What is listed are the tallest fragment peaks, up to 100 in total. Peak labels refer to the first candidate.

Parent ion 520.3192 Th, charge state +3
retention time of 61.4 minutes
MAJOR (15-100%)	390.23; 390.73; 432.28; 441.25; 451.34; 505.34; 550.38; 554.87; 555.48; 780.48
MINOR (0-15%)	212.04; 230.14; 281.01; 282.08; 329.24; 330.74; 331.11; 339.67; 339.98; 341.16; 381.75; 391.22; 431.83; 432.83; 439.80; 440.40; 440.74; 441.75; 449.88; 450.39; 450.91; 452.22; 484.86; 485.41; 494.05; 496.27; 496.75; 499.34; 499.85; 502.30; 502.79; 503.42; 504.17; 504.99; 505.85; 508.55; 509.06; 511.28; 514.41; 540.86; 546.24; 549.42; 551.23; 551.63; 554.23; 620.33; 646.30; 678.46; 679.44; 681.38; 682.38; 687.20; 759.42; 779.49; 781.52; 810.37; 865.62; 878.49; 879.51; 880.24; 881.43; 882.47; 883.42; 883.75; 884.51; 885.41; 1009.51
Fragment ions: 390.23 y4^2+, 432.28 b5-18^2+, 439.80 y5^2+, 441.25 b5^2+, 451.34 y1, 452.22 y1 isotope, 496.27 b6-18^2+, 505.34 b6^2+, 550.38 y2, 551.23 y2 isotope, 554.87 b7^2+, 678.46 y3, 679.44 y3 isotope, 681.38 b3, 682.38 b3 isotope, 779.49 y4, 780.48 b4, 781.52 b4 isotope, 881.43 b5
Top candidate: [TMTpro]-NYVVTQVK[TMTpro]
Confidence: very strong, 99%
Could also be: -
Elemental formula: C59[13C]14H121N13[15N]4O19; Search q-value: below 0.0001; Protein match: Phage tail sheath protein FI (KY5_5461c, A0A291QFI6); Position in protein: 173-180; Taxon: Streptomyces formicae; Neutral mass: 1557.936 Da; Order taken from the database: N1-V3

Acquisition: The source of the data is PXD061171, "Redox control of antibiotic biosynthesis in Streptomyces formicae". The sample is from Streptomyces formicae. Recorded for this sample: material: whole-cell biomass; medium: SFM agar; time: 5 days growth. Digestion of the proteins employed trypsin. Instrument = Orbitrap Eclipse; fragmentation = CID. Fragment m/z values are accurate only to about 0.5.